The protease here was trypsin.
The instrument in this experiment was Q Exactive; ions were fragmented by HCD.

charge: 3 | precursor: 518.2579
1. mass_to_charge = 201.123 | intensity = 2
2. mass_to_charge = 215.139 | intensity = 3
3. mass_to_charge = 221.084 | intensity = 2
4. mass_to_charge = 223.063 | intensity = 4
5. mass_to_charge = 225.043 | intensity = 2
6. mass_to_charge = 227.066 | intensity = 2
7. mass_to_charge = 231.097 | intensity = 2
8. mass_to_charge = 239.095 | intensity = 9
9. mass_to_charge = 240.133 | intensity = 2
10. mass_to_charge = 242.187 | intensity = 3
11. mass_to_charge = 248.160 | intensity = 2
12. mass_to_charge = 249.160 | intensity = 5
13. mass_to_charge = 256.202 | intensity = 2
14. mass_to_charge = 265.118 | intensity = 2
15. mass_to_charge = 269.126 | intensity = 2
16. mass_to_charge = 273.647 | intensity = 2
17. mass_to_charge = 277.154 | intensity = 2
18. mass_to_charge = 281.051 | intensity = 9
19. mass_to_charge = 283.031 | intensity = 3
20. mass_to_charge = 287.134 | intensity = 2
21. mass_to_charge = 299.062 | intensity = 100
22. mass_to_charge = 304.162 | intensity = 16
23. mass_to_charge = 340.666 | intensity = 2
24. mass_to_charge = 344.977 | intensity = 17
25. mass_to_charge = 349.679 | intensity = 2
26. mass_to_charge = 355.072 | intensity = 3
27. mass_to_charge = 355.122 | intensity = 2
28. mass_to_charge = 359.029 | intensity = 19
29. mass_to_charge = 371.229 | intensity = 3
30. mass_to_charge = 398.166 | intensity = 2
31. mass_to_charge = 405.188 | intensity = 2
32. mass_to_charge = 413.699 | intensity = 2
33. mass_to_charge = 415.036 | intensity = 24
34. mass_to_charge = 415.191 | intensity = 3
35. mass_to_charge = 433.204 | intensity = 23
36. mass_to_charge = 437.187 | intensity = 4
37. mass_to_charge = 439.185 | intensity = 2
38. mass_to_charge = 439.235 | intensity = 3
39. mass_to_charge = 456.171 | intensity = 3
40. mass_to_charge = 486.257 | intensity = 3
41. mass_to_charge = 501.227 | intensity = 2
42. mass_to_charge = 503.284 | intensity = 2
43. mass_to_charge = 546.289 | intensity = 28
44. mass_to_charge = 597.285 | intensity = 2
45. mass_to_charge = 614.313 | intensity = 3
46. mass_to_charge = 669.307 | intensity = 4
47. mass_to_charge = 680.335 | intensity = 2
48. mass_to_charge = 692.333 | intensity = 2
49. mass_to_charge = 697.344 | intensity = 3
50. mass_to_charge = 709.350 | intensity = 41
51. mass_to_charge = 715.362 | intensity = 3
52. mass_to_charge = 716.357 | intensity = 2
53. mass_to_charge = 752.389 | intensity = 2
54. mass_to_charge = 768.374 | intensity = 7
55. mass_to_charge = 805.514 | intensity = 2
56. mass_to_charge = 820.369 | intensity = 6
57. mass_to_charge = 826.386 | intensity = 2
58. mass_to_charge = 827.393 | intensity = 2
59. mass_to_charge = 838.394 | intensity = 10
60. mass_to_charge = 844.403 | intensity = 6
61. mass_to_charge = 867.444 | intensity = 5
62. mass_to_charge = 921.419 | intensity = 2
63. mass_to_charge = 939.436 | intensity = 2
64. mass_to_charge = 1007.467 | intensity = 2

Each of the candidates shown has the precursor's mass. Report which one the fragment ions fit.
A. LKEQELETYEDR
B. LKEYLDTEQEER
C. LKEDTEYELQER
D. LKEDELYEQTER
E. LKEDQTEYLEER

Select E (LKEDQTEYLEER). b and y ions with a match: 3 for A, 4 for B, 5 for C, 4 for D and 14 for E.

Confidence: high
Annotated peaks:
mz,ion
304.162,y2
433.204,y3
546.289,y4
273.647,y4^2+
709.350,y5
838.394,y6
939.436,y7
242.187,b2
371.229,b3
486.257,b4
614.313,b5
715.362,b6
844.403,b7
1007.467,b8
287.134,y2-17
415.191,y3-18
597.285,b5-17
697.344,b6-18
826.386,b7-18
413.699,b7-18^2+
501.227,int. KEDQ